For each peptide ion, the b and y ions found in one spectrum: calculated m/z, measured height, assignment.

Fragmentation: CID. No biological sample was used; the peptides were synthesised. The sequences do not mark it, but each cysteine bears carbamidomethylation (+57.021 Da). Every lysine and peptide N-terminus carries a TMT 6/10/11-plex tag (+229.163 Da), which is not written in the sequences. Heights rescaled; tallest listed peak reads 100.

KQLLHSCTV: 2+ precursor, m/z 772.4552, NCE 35
539.860/100 [b5^2]
941.655/68 [b4]
663.392/46 [b7^2]
583.377/40 [b6^2]
603.255/32 [y5]
828.571/30 [b3]
471.331/29 [b4^2]
713.916/28 [b8^2]
415.215/15 [y7^2]
715.487/15 [b2]
587.428/12 [b1]
716.340/12 [y6]
829.424/12 [y7]
1078.714/12 [b5]
1165.746/4 [b6]
957.482/3 [y8]
379.165/2 [y3]
466.197/1 [y4]

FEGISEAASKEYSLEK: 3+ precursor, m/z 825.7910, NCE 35
1050.067/100 [y15^2]
985.546/99 [y14^2]
804.438/75 [b11^2]
900.493/63 [y12^2]
868.498/45 [y5]
885.969/43 [b12^2]
792.456/37 [y10^2]
705.434/36 [y4]
506.281/35 [b2]
929.485/34 [b13^2]
892.461/29 [b6]
376.276/28 [y1]
721.419/27 [y8^2]
676.387/26 [b4]
756.937/23 [y9^2]
739.916/22 [b10^2]
997.540/22 [y6]
377.239/21 [b1]
563.303/21 [b3]
505.318/19 [y2]
963.498/19 [b7]
1034.536/17 [b8]
618.402/16 [y3]
677.903/16 [y7^2]
763.419/13 [b5]
856.977/13 [y11^2]
957.035/10 [y13^2]
1121.568/7 [b9]
1441.830/5 [y8]
1354.798/4 [y7]
1512.867/3 [y9]
1583.905/2 [y10]
1607.868/1 [b11]
1799.979/1 [y12]

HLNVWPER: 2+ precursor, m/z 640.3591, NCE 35
879.504/100 [b5]
913.489/94 [y7]
693.424/77 [b4]
800.405/64 [y6]
1105.599/54 [b7]
367.229/50 [b1]
594.356/43 [b3]
401.214/35 [y3]
587.294/33 [y4]
480.313/31 [b2]
686.362/17 [y5]
488.782/8 [b6^2]
553.303/7 [b7^2]
440.256/4 [b5^2]
347.216/3 [b4^2]
304.162/2 [y2]
976.557/2 [b6]

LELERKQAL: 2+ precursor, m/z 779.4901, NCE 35
714.424/100 [b4]
678.424/42 [b7^2]
713.943/41 [b8^2]
844.557/39 [y5]
543.845/25 [y7^2]
472.297/23 [b2]
688.456/20 [y4]
1086.683/17 [y7]
614.395/15 [b6^2]
1215.726/14 [y8]
422.782/12 [y5^2]
343.254/10 [b1]
585.381/10 [b3]
870.525/9 [b5]
973.599/7 [y6]
608.367/4 [y8^2]
487.303/3 [y6^2]
344.731/1 [y4^2]
1227.782/1 [b6]

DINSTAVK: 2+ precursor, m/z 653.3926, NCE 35
345.197/100 [b1]
376.276/94 [y1]
848.504/75 [y6]
831.441/57 [b6]
930.509/52 [b7]
475.344/50 [y2]
961.588/50 [y7]
572.324/49 [b3]
734.461/47 [y5]
546.381/39 [y3]
458.281/36 [b2]
760.404/27 [b5]
647.429/19 [y4]
659.356/9 [b4]

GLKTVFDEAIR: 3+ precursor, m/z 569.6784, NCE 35
610.376/100 [b7^2]
710.416/51 [b9^2]
674.897/44 [b8^2]
488.283/35 [y4]
479.328/17 [b5^2]
766.958/16 [b10^2]
359.240/10 [y3]
429.794/7 [b4^2]
552.863/6 [b6^2]
750.378/4 [y6]
175.119/3 [y1]
950.494/3 [y8]
379.270/2 [b3^2]
654.380/2 [y9^2]
400.276/1 [b2]
603.310/1 [y5]
849.446/1 [y7]